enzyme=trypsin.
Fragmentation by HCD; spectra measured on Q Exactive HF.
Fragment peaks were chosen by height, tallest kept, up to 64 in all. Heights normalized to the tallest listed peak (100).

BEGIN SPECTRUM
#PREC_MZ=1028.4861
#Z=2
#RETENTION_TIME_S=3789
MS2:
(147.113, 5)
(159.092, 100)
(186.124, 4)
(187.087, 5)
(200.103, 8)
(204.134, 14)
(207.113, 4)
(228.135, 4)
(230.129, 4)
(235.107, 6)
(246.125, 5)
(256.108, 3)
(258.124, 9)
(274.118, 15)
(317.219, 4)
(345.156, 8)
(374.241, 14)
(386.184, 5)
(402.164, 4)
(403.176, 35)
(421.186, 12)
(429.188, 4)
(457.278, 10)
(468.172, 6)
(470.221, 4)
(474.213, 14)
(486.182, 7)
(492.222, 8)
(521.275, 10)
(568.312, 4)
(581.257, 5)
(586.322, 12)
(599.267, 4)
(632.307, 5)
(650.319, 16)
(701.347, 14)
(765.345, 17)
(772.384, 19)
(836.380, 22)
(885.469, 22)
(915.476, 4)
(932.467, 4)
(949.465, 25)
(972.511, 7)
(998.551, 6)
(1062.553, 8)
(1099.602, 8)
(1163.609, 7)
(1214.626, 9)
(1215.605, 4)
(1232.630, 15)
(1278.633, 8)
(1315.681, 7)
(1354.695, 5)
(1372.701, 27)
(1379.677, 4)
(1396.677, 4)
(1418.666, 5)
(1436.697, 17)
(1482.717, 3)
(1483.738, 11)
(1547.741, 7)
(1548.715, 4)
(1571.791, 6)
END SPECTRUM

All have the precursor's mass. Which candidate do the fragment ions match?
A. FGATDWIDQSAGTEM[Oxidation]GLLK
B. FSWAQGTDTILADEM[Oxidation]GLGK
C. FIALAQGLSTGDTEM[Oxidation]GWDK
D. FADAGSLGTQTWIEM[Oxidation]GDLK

Best fit: B
Matching the b and y ions to the spectrum gives 1 for A, 17 for B, 1 for C and 1 for D.

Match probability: 0.99
Fragment assignments:
y1	147.113
y2	204.134
y3	317.219
y4	374.241
y5	521.275
y6	650.319
y7	765.345
y8	836.380
y9	949.465
y10	1062.553
y11	1163.609
y12	1278.633
y13	1379.677
y14	1436.697
b2	235.107
b3	421.186
b4	492.222
y2-H2O	186.124
y5-CH4SO	457.278
y6-CH4SO	586.322
y6-H2O	632.307
y7-CH4SO	701.347
y8-CH4SO	772.384
y9-CH4SO	885.469
y10-CH4SO	998.551
y11-CH4SO	1099.602
y12-CH4SO	1214.626
y13-CH4SO	1315.681
y14-CH4SO	1372.701
y15-NH3	1547.741
y16-CH4SO	1571.791
b3-H2O	403.176
b4-H2O	474.213
a2	207.113
internal-AQ	200.103
internal-GLG	228.135
internal-WA-CO	230.129
internal-SW-CO	246.125
internal-SW-H2O	256.108
internal-WA	258.124
internal-SW	274.118
internal-SWA	345.156
internal-WAQ	386.184
internal-QGTD	402.164
immonium W	159.092